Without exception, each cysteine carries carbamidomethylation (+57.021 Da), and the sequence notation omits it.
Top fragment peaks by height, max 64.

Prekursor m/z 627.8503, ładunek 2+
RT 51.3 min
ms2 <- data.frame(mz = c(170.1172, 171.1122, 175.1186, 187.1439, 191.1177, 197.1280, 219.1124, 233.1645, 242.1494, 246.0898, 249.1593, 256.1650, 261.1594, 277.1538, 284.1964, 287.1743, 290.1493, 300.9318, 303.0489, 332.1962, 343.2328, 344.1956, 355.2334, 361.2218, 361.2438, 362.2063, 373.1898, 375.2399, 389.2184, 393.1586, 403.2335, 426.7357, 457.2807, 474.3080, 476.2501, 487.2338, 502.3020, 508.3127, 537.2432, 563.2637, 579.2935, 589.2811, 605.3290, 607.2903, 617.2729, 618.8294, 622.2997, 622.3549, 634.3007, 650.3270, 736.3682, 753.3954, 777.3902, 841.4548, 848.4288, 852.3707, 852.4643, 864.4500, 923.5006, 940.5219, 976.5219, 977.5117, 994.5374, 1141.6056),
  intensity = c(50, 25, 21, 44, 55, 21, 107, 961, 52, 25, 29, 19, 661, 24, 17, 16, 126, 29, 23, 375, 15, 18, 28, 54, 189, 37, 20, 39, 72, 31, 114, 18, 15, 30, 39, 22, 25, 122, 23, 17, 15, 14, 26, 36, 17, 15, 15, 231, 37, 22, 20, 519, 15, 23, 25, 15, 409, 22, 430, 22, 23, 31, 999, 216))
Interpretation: IFAAVMNFK[hydroxyisobutyryl]K - 90%
Modifications: hydroxyisobutyrylation on K9 | Formula: C60H95N13O14S | Bond coverage: 8 of 9 | Measured neutral mass: 1253.686 Da
Annotation:
m/z 361.2438: y2
m/z 508.3127: y3
m/z 622.3549: y4
m/z 753.3954: y5
m/z 852.4643: y6
m/z 426.7357: y6 2+
m/z 923.5006: y7
m/z 994.5374: y8
m/z 1141.6056: y9
m/z 261.1594: b2
m/z 332.1962: b3
m/z 403.2335: b4
m/z 502.3020: b5
m/z 343.2328: y2-H2O
m/z 605.3290: y4-NH3
m/z 736.3682: y5-NH3
m/z 977.5117: y8-NH3
m/z 233.1645: a2
m/z 375.2399: a4
m/z 474.3080: a5
m/z 171.1122: int AV
m/z 191.1177: int FA-CO
m/z 219.1124: int FA
m/z 242.1494: int AAV
m/z 246.0898: int MN
m/z 290.1493: int FAA
m/z 362.2063: int FK[hydroxyisobutyryl]
m/z 373.1898: int AAVM
m/z 389.2184: int FAAV
m/z 393.1586: int MNF
m/z 476.2501: int NFK[hydroxyisobutyryl]
m/z 607.2903: int MNFK[hydroxyisobutyryl]

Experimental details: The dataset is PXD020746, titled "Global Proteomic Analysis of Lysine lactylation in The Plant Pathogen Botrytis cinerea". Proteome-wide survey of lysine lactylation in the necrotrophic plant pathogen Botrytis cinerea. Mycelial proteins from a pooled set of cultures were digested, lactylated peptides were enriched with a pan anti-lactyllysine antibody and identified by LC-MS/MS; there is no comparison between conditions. Sample conditions: organism: Botrytis cinerea; strain: B05.10; material: mycelium; genotype: wild type; medium: YEPD; extract: anti-lactyllysine enriched tryptic peptides. The peptides result from digestion with trypsin. MS2 spectra: HCD, acquired on Q Exactive HF.